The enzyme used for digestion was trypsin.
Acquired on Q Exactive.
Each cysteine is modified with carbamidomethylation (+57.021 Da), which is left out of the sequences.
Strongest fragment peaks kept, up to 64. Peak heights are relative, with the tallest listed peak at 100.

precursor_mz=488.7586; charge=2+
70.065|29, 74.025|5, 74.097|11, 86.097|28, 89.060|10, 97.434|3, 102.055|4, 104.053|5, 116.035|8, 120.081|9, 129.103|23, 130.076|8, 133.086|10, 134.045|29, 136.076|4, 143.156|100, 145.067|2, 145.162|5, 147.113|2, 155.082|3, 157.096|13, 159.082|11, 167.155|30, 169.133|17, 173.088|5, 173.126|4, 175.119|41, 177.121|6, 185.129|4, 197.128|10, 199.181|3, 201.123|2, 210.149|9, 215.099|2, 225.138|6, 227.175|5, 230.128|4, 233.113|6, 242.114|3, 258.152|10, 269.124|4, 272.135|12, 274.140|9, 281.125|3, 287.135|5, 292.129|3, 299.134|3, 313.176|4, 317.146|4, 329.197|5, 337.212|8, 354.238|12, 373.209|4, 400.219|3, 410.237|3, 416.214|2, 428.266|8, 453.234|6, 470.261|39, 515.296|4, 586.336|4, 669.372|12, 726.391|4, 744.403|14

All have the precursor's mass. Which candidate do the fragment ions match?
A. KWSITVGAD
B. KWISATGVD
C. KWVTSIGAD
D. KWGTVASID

Choice B, KWISATGVD. Matching b and y ions: 3 for A, 7 for B, 3 for C and 1 for D.

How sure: 0.98
Interpreted peaks:
| m/z | ion |
|---|---|
| 134.045 | y1 |
| 233.113 | y2 |
| 428.266 | b3 |
| 515.296 | b4 |
| 258.152 | b4(2+) |
| 586.336 | b5 |
| 744.403 | b7 |
| 116.035 | y1-H2O |
| 215.099 | y2-H2O |
| 669.372 | b6-H2O |
| 726.391 | b7-H2O |
| 86.097 | imm L/I |